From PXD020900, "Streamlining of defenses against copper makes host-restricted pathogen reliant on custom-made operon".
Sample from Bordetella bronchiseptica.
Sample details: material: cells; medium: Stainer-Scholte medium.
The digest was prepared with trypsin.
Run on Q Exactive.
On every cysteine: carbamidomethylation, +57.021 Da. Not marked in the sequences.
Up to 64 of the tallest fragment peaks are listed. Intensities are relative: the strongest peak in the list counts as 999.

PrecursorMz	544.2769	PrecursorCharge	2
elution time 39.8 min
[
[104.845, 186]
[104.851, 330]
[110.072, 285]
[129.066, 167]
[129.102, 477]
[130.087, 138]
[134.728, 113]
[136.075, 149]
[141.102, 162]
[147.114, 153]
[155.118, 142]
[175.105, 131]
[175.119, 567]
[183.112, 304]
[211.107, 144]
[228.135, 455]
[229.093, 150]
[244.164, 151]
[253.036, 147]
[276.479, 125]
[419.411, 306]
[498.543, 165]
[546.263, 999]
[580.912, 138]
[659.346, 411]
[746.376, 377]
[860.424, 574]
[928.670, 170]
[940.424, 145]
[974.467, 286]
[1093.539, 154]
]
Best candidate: INNSIGNAER [very strong]
Monoisotopic mass: 1086.5418 Da
Precursor error: -2.3 ppm
Bonds covered: 6 of 9
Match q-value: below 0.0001
Protein match: Lon protease (lon_2, A0ABR4R9Y2)
Residues: 311-320
Organism: Bordetella bronchiseptica
Precursor neutral mass: 1086.539 Da
Assignments:
175.119,y(1)
211.107,b(2)-17
228.135,b(2)
229.093,internal NN
546.263,y(5)
659.346,y(6)
746.376,y(7)
860.424,y(8)
974.467,y(9)